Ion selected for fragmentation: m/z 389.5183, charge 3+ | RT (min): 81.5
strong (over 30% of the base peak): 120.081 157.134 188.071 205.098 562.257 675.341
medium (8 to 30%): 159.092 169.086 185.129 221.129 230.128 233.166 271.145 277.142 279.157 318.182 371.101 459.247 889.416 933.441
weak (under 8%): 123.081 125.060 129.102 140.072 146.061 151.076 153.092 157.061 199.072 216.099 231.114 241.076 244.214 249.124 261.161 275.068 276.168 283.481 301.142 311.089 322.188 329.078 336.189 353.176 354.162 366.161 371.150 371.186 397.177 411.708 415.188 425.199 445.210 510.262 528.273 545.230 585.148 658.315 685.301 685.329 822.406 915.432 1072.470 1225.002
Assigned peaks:
322.188,y(2)
459.247,y(3)
230.128,y(3)++
562.257,y(4)
675.341,y(5)
822.406,y(6)
411.708,y(6)++
545.230,y(4)-NH3
658.315,y(5)-NH3
216.099,a(2)
354.162,LCH internal
397.177,CHR internal
510.262,LCHR internal
120.081,imm(F)
ID: NETFLCHRF (confidence 60%) / NTEFLCHRF (confidence 40%)
Observed mass: 1165.533 Da

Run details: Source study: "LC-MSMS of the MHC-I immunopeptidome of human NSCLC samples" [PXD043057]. Taxonomy: Homo sapiens. Recorded for this sample: material: lung tumor tissue; clinical group: non-small cell lung carcinoma; extract: MHC class I immunoprecipitation (W6/32), eluted peptides. No protease step here; the peptides were measured undigested. What were the spectra measured on? orbitrap.